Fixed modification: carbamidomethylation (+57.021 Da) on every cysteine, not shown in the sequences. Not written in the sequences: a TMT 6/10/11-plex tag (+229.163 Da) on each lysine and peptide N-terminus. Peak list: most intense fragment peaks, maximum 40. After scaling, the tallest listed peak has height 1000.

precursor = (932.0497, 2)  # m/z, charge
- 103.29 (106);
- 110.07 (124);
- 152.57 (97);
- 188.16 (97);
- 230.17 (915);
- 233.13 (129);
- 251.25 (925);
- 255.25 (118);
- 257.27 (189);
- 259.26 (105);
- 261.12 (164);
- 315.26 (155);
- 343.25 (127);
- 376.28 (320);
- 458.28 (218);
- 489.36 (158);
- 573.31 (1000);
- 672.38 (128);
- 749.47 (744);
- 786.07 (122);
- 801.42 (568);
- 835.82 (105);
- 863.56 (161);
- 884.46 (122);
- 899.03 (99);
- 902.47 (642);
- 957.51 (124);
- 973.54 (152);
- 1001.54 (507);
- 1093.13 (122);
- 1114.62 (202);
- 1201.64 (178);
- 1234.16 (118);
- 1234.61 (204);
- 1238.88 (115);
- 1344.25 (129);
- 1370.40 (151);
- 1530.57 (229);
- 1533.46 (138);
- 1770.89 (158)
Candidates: {"LDDVETVLPYIK": "99%"}
Elemental formula: C81[13C]8H145N15[15N]2O25; Calculated monoisotopic mass: 1862.0807 Da; Error: +2.2 ppm; Matched intensity: 62%; Bond coverage: 10 of 11; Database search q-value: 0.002; Neutral mass: 1862.085 Da; Order not shown by the fragments: P9-Y10
Ion assignments: 230.17 intact tag, 233.13 int. PY-CO, 261.12 int. PY, 315.26 a1, 343.25 b1, 376.28 y1, 458.28 b2, 489.36 y2, 573.31 b3, 672.38 b4, 749.47 y4, 801.42 b5, 884.46 b6-H2O, 902.47 b6, 973.54 a7, 1001.54 b7, 1114.62 b8

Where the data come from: Sample source (organism): Mytilus galloprovincialis. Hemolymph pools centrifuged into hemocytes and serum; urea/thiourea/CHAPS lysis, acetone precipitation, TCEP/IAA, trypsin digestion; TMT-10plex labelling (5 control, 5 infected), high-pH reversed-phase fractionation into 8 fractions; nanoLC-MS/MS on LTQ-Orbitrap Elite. For digestion, trypsin was used. The instrument in this experiment was LTQ Orbitrap Elite.